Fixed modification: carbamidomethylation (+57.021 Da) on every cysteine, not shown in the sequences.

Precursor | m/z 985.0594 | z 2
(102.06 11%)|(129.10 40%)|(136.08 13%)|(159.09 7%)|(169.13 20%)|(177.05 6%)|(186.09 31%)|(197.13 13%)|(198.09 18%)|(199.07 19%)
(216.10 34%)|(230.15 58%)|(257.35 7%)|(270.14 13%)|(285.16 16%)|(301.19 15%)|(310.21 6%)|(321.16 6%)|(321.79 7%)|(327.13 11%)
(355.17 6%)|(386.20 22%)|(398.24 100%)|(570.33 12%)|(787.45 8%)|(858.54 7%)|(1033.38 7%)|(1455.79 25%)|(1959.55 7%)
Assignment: ANVTKPVVSYIAGVTAPPGK (good)
Modified residues: none; Formula: C90H149N23O26; Calculated monoisotopic mass: 1968.1044 Da; Precursor mass error: -0.1 ppm; Cleavages seen: 6 of 19; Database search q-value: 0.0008; Measured neutral mass: 1968.104 Da; Order taken from the database: A1-N2, K5-V14, T15-A16, P18-K20
Labelled peaks:
| m/z | ion |
|---|---|
| 129.10 | y_1-H2O |
| 136.08 | immonium Y |
| 169.13 | PV-CO internal |
| 186.09 | b_2 |
| 197.13 | PV internal |
| 230.15 | TK internal |
| 270.14 | TAP internal |
| 285.16 | b_3 |
| 301.19 | y_3 |
| 386.20 | b_4 |
| 398.24 | y_4 |
| 570.33 | y_6 |

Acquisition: Digestion: trypsin. Measurements were performed with Orbitrap Fusion as the instrument. Fragments with a clear isotope pattern were recalculated as singly charged ions.